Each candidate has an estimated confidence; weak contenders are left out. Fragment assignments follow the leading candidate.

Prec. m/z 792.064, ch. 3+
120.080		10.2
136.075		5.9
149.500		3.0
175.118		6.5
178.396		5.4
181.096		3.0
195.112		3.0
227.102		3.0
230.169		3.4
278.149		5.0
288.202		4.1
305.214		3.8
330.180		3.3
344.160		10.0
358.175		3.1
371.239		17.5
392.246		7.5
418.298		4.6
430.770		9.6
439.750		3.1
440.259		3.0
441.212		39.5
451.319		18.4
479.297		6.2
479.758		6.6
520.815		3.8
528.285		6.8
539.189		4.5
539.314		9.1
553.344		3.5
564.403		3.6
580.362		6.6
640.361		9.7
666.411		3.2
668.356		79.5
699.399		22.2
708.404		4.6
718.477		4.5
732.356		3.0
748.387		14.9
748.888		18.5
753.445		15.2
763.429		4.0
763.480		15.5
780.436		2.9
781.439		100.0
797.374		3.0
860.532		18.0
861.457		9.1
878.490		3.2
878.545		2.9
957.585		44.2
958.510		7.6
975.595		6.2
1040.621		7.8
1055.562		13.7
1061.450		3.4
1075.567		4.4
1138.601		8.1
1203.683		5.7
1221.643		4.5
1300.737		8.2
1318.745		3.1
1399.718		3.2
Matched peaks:
175.118 y1 +R
371.239 y3 +PV
861.457 y7
958.510 y8 +P
479.758 y8²⁺
1055.562 y9 +P
528.285 y9²⁺
797.374 y13²⁺
392.246 b1 +(+304.21)-S
539.314 b2 +F
668.356 b3 +E
781.439 b4 +L
878.490 b5 +P
1138.601 b7 +PY
440.259 y4-H3PO4
553.344 y5-H3PO4
763.480 y7-H3PO4
860.532 y8-H3PO4
430.770 y8-H3PO4²⁺
957.585 y9-H3PO4
479.297 y9-H3PO4²⁺
748.387 y13-H3PO4²⁺
763.429 b4-H2O
1221.643 b8-H3PO4
640.361 a3
753.445 a4
195.112 int(PP)
358.175 int(PPY)
539.189 int(PPYT(+79.97))
120.080 imm F
136.075 imm Y
305.214 tag ion
748.888 y13-H3PO4²⁺ M+1
Top candidate: (+304.21)-SFELPPYT(+79.97)PPPILS(+79.97)PVR [0.99]
PTMs: a TMTpro tag on the N-terminus, phosphorylation on T8 and phosphorylation on S14
Elemental formula: C100[13C]7H167N21[15N]2O33P2
Theoretical neutral mass: 2373.1747 Da
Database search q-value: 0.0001
Protein: Mitotic deacetylase-associated SANT domain protein (MIDEAS, Q6PJG2)
Observed mass: 2373.170 Da

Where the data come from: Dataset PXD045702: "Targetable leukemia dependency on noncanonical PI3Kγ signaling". Organism: Homo sapiens. Experimental condition: extract: phosphopeptide enrichment (Fe-NTA). Protease: trypsin. Mass spectrometer Orbitrap Fusion Lumos, fragmentation HCD.